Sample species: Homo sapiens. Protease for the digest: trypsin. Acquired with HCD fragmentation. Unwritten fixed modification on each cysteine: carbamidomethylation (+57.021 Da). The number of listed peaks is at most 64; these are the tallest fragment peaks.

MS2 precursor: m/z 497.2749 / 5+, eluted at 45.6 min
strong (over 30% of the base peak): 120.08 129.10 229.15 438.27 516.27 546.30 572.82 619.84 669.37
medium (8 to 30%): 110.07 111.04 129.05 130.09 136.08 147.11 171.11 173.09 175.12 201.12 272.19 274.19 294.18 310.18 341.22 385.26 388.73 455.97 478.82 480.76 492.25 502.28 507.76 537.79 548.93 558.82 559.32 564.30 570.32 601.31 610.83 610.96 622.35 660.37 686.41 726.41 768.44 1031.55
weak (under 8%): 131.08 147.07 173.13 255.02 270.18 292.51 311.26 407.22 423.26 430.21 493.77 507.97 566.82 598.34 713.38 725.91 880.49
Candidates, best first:
  KKGTHFNFAIVFTDVKRPGYR isolated at M+1 (confidence 0.90)
Mods: none
Intensity explained: 59%
Organism: Homo sapiens
Precursor neutral mass: 2481.338 Da (M+1 peak)
Fragment annotation: {"y10²⁺": 619.84, "immonium F": 120.08, "y9²⁺": 546.30, "b9²⁺": 516.27, "b2²⁺": 129.10, "b10²⁺": 572.82, "y11²⁺": 669.37, "y7²⁺": 438.27, "immonium Y": 136.08, "b11²⁺": 622.35, "immonium H": 110.07, "b8²⁺": 480.76, "y1": 175.12, "b9-NH3²⁺": 507.76, "b10-NH3²⁺": 564.30, "y4": 492.25, "y11-H2O²⁺": 660.37, "y10-H2O²⁺": 610.83, "y12²⁺+i": 726.41, "b9": 1031.55, "y6²⁺": 388.73, "y9-NH3²⁺": 537.79, "b7²⁺": 407.22, "y12²⁺": 725.91, "y7³⁺": 292.51}